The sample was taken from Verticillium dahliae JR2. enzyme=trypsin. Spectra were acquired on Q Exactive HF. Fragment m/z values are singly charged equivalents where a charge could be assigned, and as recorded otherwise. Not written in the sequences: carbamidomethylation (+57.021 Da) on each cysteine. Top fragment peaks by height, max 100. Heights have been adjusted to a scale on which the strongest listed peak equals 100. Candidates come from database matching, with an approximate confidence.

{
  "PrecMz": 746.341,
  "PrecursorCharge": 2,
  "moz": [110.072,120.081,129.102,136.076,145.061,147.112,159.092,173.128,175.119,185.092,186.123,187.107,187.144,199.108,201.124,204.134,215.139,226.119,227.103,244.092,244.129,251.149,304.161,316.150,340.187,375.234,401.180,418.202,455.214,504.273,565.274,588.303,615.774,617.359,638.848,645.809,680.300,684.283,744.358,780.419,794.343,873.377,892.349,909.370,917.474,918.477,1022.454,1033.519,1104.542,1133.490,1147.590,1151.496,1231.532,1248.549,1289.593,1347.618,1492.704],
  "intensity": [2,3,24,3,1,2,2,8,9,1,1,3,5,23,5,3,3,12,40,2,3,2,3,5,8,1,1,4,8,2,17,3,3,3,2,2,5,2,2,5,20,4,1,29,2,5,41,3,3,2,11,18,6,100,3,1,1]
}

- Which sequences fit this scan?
  1. GSVPELDNDFNER | secure

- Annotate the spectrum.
  1248.549 = y10; 1022.454 = y8; 227.103 = PE internal; 909.370 = y7; 199.108 = PE-CO internal; 794.343 = y6; 1151.496 = y9; 565.274 = y4; 226.119 = b3-H2O; 175.119 = y1; 455.214 = PELD internal; 340.187 = PEL internal; 1231.532 = y10-NH3; 680.300 = y5; 418.202 = y3; 615.774 = y10-H2O 2+; 244.129 = b3; 120.081 = F immonium; 187.107 = SV internal; 304.161 = y2; 684.283 = PELDND internal; 1133.490 = y9-H2O; 244.092 = NE internal; 1347.618 = y11; 401.180 = y3-NH3; 145.061 = b2; 892.349 = y7-NH3

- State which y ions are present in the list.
  y1, y2, y3, y4, y5, y6, y7, y8, y9, y10 and y11.

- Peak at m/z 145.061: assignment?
  Peak at m/z 145.061, assigned b2: the first 2 residues (GS), charge 1+.